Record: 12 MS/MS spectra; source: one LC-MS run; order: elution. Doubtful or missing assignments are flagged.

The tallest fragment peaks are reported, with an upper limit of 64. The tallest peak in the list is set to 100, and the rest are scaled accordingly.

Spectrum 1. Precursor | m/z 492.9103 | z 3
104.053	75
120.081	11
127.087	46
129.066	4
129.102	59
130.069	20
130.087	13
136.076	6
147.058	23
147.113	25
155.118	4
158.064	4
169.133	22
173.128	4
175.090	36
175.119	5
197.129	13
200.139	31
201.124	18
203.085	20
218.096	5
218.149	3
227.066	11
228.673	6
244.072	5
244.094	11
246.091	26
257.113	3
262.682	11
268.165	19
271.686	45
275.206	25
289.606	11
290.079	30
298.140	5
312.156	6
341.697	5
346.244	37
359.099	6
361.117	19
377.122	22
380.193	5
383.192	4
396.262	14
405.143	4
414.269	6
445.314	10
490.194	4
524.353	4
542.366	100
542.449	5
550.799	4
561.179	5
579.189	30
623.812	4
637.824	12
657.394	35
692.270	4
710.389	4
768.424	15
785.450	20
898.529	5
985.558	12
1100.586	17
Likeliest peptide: [Carbamyl]-MAMDSLQDPVAKK - medium
Ions assigned: 104.053 imm. M, 129.102 y1-H2O, 130.087 y1-NH3, 147.058 a1, 147.113 y1, 169.133 int(PV-CO), 173.128 int(SL-CO), 175.090 int(AM-CO), 197.129 int(PV), 200.139 int(AK), 201.124 int(SL), 203.085 int(AM), 218.096 a2, 244.094 int(QD), 246.091 b2, 268.165 int(PVA), 271.686 y5++, 275.206 y2, 312.156 int(DPV), 346.244 y3, 383.192 int(DPVA), 396.262 int(PVAK), 405.143 int(AMDS), 445.314 y4, 542.366 y5, 550.799 y10++, 561.179 b5-H2O, 579.189 b5, 657.394 y6, 692.270 b6, 768.424 y7-NH3, 785.450 y7, 898.529 y8, 985.558 y9, 1100.586 y10

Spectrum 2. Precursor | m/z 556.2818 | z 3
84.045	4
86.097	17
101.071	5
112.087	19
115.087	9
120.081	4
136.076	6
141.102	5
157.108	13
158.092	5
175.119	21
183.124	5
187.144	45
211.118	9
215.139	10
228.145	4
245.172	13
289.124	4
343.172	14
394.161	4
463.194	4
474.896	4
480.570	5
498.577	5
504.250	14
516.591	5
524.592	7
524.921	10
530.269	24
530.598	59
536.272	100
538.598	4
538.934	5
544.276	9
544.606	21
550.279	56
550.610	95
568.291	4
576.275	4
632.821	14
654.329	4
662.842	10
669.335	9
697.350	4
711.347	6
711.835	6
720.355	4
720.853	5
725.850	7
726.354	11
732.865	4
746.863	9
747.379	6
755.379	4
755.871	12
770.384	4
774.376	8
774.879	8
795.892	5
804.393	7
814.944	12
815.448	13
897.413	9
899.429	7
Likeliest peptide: unassigned

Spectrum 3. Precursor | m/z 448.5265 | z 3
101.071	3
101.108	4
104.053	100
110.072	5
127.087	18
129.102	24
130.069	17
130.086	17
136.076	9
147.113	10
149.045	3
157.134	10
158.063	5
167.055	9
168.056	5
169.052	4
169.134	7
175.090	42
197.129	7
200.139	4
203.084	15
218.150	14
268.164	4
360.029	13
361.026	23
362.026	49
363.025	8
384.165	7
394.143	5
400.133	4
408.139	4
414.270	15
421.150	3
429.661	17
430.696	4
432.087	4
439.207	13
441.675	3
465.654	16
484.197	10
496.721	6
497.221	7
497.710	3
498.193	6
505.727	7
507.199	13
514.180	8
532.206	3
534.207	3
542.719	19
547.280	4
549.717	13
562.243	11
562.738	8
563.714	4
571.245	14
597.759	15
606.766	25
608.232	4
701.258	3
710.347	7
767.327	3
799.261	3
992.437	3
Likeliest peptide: MAMDSLQDPVAK with a calcium ion in place of two protons (+37.947 Da); the site is not settled - fairly high
Ions assigned: 101.071 imm. Q, 101.108 imm. K, 104.053 imm. M, 129.102 y1-H2O, 130.086 y1-NH3, 147.113 y1, 169.134 int(PV-CO), 175.090 a2, 197.129 int(PV), 200.139 y2-H2O, 203.084 b2, 218.150 y2, 268.164 int(PVA), 414.270 y4, 439.207 y8-H2O++, 496.721 y9-H2O++, 497.221 y9-H2O++ isotope, 505.727 y9++, 562.243 y10-H2O++, 562.738 y10-NH3++, 571.245 y10++, 597.759 y11-H2O++, 606.766 y11++, 992.437 y9-H2O

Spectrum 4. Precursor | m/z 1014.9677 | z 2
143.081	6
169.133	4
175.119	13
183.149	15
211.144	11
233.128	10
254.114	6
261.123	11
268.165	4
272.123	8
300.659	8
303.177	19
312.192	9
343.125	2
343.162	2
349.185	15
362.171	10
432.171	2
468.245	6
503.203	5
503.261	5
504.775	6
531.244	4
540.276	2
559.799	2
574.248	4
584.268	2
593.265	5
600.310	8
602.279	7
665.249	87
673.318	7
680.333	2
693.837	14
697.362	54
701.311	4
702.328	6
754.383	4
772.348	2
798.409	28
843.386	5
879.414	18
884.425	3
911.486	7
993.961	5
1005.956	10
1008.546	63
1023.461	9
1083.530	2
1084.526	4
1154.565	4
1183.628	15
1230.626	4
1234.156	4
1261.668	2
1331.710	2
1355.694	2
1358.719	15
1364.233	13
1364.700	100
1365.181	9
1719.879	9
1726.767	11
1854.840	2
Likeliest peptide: AAEAQGDPIAAQAFYAEGAR, carrying a sodium ion in place of a proton (+21.982 Da) at an undetermined site - fairly high
Ions assigned: 143.081 b2, 175.119 y1, 183.149 int(PI-CO), 211.144 int(PI), 254.114 b3-H2O, 272.123 b3, 303.177 y3, 343.162 b4, 503.261 y5, 665.249 b7, 879.414 y17++, 884.425 y8, 1005.956 precursor-H2O++, 1083.530 y10, 1154.565 y11, 1364.700 y13, 1726.767 b17, 1854.840 b19

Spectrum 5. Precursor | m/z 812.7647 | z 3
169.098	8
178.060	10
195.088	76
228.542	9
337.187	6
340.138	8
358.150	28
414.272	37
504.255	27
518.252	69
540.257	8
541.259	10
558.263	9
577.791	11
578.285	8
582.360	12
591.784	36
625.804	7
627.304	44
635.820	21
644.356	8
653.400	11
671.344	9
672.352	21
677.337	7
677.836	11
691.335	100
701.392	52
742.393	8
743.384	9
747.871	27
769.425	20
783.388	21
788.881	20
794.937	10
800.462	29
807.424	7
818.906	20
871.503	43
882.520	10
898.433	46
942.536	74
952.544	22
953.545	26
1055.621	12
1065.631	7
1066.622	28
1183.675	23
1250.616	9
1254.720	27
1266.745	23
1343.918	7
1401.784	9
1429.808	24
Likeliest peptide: LRDAD[Carbamidomethyl]AAAGHFAQIAAVGASPITR - very low or LRD[Carbamidomethyl]ADAAAGHFAQIAAVGASPITR - very low
Same sequence; the site is what is uncertain.
Ions assigned, taking the likeliest candidate: 195.088 int(GH), 518.252 b10++, 591.784 b11++, 627.304 b12++, 691.335 b13++, 701.392 y7, 747.871 b14++, 783.388 b15++, 800.462 y8, 818.906 b16++, 871.503 y9, 898.433 b9, 942.536 y10, 1055.621 y11, 1183.675 y12, 1254.720 y13, 1401.784 y14

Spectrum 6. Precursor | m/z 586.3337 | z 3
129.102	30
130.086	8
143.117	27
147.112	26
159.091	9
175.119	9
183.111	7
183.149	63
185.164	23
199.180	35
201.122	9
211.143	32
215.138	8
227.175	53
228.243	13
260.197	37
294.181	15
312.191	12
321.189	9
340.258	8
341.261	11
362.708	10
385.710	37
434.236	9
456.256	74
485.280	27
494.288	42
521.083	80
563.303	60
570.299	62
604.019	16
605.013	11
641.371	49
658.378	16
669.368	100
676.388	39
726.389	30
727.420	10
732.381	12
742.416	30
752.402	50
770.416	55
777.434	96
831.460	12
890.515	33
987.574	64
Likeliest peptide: ARLN[Deamidated]GGVTPLTLSSELK - fairly high
Theoretical neutral mass: 1755.9731 Da; Precursor error: +3.5 ppm; Share of listed intensity explained: 74%
Ions assigned: 129.102 y1-H2O, 130.086 y1-NH3, 147.112 y1, 183.111 int(VT-H2O), 183.149 int(PL-CO), 201.122 int(VT), 211.143 int(PL), 215.138 int(LT), 260.197 y2, 294.181 int(TPL-H2O), 312.191 int(TPL), 385.710 b8++, 434.236 b9++, 456.256 b4, 485.280 y9-H2O++, 494.288 y9++, 563.303 y5, 570.299 b6, 641.371 a7, 658.378 y6-H2O, 669.368 b7, 676.388 y6, 742.416 a8, 752.402 b8-H2O, 770.416 b8, 777.434 y7, 890.515 y8, 987.574 y9

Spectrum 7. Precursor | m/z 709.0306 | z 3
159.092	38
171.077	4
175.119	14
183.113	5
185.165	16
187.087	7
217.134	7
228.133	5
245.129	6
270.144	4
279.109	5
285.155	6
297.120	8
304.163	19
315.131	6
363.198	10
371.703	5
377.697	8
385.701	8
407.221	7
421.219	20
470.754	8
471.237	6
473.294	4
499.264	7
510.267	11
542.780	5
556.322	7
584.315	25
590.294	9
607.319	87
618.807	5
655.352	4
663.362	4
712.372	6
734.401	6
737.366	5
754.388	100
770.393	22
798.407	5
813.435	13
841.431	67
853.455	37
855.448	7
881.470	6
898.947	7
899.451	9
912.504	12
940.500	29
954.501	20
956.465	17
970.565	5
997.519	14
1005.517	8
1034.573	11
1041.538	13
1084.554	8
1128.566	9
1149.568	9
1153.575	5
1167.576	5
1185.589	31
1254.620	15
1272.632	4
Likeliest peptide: ARDQIWAVGSSTVFPFSTR - high
Theoretical neutral mass: 2124.0752 Da; Precursor error: -2.5 ppm; Share of listed intensity explained: 79%; Cleavage: one end was not made by the enzyme
Ions assigned: 159.092 imm. W, 175.119 y1, 217.134 int(FP-CO), 228.133 int(AVG), 245.129 int(FP), 304.163 y5++, 363.198 y3, 377.697 y6++, 385.701 b6++, 421.219 b7++, 470.754 b8++, 499.264 b9++, 510.267 y4, 542.780 b10++, 556.322 a5, 584.315 b5, 590.294 y5-NH3, 607.319 y5, 737.366 y6-NH3, 754.388 y6, 770.393 b6, 813.435 a7, 841.431 b7, 853.455 y7, 912.504 a8, 940.500 b8, 954.501 y8, 997.519 b9, 1041.538 y9, 1084.554 b10, 1128.566 y10, 1153.575 b11-H2O, 1167.576 y11-H2O, 1185.589 y11, 1254.620 b12-H2O, 1272.632 b12

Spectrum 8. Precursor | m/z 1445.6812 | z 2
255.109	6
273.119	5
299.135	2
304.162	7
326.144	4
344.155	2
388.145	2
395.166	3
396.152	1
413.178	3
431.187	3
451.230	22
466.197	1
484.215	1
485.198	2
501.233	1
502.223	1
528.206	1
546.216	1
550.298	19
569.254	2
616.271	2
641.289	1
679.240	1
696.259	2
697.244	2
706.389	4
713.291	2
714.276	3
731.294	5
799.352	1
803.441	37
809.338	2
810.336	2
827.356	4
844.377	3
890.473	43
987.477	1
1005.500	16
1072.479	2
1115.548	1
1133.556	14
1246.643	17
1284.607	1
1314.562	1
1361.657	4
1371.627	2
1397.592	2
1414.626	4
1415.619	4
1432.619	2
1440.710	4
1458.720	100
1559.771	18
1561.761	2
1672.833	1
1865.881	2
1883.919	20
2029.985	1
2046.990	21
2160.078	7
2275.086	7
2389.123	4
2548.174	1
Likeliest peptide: ANSASANDLYN[Ammonia-loss]NLTPDLQDSPGVVFER - very low or ANSASANDLYNN[Ammonia-loss]LTPDLQDSPGVVFER - very low
Same sequence; the site is what is uncertain.
Ions assigned, taking the likeliest candidate: 255.109 b3-H2O, 273.119 b3, 304.162 y2, 326.144 b4-H2O, 344.155 b4, 388.145 int(SAND), 413.178 b5-H2O, 431.187 b5, 451.230 y3, 484.215 b6-H2O, 485.198 b6-NH3, 502.223 b6, 550.298 y4, 569.254 int(PDLQD), 616.271 b7, 706.389 y6, 713.291 b8-H2O, 714.276 b8-NH3, 731.294 b8, 803.441 y7, 827.356 b9-NH3, 844.377 b9, 890.473 y8, 1005.500 y9, 1115.548 y10-H2O, 1133.556 y10, 1246.643 y11, 1314.562 b13-NH3, 1361.657 y12, 1414.626 b14-H2O, 1415.619 b14-NH3, 1432.619 b14, 1440.710 y13-H2O, 1458.720 y13, 1559.771 y14, 1883.919 y17, 2046.990 y18, 2160.078 y19, 2275.086 y20, 2389.123 y21

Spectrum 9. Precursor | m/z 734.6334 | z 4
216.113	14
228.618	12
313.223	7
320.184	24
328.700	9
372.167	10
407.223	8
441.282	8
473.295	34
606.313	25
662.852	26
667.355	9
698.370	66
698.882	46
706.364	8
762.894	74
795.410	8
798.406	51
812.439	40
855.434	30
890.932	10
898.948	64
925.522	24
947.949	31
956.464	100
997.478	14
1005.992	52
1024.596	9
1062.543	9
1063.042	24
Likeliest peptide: none found

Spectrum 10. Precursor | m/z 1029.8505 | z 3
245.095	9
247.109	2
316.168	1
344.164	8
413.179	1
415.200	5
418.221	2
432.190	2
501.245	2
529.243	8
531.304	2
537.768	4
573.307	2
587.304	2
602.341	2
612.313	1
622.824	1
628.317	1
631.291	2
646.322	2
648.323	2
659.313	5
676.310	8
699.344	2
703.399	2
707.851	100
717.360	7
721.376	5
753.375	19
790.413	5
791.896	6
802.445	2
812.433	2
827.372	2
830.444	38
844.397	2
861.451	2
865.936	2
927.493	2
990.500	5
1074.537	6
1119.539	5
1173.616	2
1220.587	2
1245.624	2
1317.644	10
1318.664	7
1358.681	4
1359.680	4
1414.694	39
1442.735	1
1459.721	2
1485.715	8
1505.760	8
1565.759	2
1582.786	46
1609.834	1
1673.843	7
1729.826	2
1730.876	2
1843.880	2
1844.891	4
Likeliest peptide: no reliable match

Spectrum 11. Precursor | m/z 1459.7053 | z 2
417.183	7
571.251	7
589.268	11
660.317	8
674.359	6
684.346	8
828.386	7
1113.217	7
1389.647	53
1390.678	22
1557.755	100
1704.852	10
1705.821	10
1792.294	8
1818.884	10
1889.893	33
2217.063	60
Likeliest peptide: GMDTLALPMVANFPAPPTEEASTAIW[Dioxidation]R - very low
Ions assigned: 571.251 b6-H2O, 589.268 b6, 660.317 int(PMVANF), 684.346 b7-H2O, 1389.647 y12, 1557.755 y14, 1704.852 y15, 1705.821 b17-H2O, 1818.884 y16, 1889.893 y17, 2217.063 y20

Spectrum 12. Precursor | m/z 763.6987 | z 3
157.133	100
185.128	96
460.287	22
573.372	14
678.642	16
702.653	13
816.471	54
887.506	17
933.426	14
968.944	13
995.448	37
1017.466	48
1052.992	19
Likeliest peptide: ALAPADVAESEFYAGWIALTR with a calcium ion in place of two protons (+37.947 Da); the site is not settled - low
Ions assigned: 157.133 a2, 185.128 b2, 460.287 y4, 573.372 y5, 678.642 y18+++, 816.471 y7, 887.506 y8, 933.426 y16++, 968.944 y17++, 1017.466 y18++, 1052.992 y19++

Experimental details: The biological material was derived from Caulobacter vibrioides. Sample conditions: strain: NA1000 derivative; material: cells; extract: anti-FLAG co-immunoprecipitation after formaldehyde crosslinking. The peptides come from proteins digested with trypsin. Mass spectrometer: Q Exactive Plus. Fragmentation method: HCD.